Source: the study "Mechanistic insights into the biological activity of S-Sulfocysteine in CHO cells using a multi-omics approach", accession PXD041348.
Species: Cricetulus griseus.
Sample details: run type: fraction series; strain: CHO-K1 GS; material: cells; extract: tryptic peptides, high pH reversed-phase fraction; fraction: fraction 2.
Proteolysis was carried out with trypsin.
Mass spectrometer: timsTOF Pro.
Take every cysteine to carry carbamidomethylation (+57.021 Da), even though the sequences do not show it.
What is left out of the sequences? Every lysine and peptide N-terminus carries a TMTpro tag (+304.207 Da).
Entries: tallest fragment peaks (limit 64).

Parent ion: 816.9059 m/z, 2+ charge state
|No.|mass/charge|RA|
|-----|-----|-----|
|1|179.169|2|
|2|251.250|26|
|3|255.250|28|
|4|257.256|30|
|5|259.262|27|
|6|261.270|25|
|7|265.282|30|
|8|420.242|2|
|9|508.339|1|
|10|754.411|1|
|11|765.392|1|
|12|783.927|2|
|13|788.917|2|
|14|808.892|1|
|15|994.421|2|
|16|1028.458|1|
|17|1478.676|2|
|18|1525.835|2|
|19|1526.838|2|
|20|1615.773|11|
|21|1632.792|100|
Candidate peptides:
  DNACNDMGK (0.90)
Chemical formula: C53[13C]14H111N15[15N]4O23S2 | Calculated mass: 1631.7893 Da | Precursor mass error: +4.9 ppm | Share of listed intensity explained: 36% | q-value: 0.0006 | Protein: Protein C10 (CUNH12orf57, G3GUQ4)
Assigned peaks:
y2: 508.34
y4: 754.41
b1: 420.24
b6: 994.42
p: 1632.79